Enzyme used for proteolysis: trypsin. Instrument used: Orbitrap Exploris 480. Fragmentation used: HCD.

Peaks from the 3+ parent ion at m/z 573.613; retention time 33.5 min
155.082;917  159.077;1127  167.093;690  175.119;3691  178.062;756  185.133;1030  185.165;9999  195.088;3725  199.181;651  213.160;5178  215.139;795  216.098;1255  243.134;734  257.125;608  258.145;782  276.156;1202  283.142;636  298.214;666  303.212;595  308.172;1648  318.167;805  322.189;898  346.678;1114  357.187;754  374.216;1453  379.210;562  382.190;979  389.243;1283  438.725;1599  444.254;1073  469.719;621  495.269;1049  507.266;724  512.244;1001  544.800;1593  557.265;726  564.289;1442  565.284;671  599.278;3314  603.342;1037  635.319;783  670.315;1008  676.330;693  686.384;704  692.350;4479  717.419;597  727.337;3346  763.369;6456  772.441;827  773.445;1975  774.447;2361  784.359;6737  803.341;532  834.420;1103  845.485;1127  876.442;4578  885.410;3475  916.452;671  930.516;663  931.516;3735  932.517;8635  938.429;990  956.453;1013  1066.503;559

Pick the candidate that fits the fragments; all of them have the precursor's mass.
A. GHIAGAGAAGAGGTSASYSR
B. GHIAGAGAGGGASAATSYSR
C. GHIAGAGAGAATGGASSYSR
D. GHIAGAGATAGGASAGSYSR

C, namely GHIAGAGAGAATGGASSYSR.

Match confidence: very high, 99%
Labelled peaks:
- 167.093: a2
- 175.119: y1
- 195.088: b2
- 216.098: internal TGG
- 257.125: internal AGAG
- 308.172: b3
- 318.167: b8(2+)
- 322.189: internal HIA
- 346.678: b9(2+)
- 379.210: b4
- 382.190: b10(2+)
- 469.719: y10-H2O(2+)
- 507.266: b6
- 512.244: y4
- 564.289: b7
- 599.278: y5
- 635.319: b8
- 670.315: y6
- 692.350: b9
- 727.337: y7
- 784.359: y8
- 834.420: b11
- 885.410: y9
- 938.429: y10-H2O
- 956.453: y10
- 1066.503: y12-H2O